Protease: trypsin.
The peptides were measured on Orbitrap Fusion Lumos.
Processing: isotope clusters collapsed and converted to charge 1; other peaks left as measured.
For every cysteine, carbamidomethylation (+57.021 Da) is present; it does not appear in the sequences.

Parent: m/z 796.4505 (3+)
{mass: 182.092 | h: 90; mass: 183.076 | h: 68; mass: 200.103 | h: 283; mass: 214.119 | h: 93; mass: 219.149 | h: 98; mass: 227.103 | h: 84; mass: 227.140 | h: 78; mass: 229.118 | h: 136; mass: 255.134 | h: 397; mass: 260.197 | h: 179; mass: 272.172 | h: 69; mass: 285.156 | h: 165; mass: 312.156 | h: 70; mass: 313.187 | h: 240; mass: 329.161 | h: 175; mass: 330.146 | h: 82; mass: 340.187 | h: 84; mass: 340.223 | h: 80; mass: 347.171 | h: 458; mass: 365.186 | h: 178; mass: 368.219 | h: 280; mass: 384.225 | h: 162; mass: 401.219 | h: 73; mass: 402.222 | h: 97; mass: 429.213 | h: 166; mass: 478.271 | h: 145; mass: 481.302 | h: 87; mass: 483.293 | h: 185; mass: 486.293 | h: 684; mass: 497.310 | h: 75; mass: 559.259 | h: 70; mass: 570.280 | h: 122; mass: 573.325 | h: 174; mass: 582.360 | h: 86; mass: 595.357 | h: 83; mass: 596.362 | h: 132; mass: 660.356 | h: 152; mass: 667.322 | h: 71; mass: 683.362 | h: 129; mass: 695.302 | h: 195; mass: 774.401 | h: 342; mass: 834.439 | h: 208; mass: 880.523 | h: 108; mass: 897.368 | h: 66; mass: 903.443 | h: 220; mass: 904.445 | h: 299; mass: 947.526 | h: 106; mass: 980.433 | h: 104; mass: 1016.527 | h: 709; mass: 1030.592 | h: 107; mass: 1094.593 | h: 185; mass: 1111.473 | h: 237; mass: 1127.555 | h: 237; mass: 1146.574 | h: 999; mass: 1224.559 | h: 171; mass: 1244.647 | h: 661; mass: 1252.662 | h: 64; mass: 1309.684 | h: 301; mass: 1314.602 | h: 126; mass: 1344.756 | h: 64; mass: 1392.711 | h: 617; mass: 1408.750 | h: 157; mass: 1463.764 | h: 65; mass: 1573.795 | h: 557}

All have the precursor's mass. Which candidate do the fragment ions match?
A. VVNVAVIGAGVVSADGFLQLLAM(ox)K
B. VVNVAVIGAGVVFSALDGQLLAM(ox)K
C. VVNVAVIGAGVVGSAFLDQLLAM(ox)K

Option C, VVNVAVIGAGVVGSAFLDQLLAM(ox)K.

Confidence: high
Assignments:
* 365.19 = y3
* 478.27 = y4
* 834.44 = y7
* 947.53 = y8
* 1094.59 = y9
* 1252.66 = y11
* 1309.68 = y12
* 1408.75 = y13
* 313.19 = b3
* 483.29 = b5
* 582.36 = b6
* 880.52 = b10
* 1030.59 = y9-CH4SO
* 1344.76 = y13-CH4SO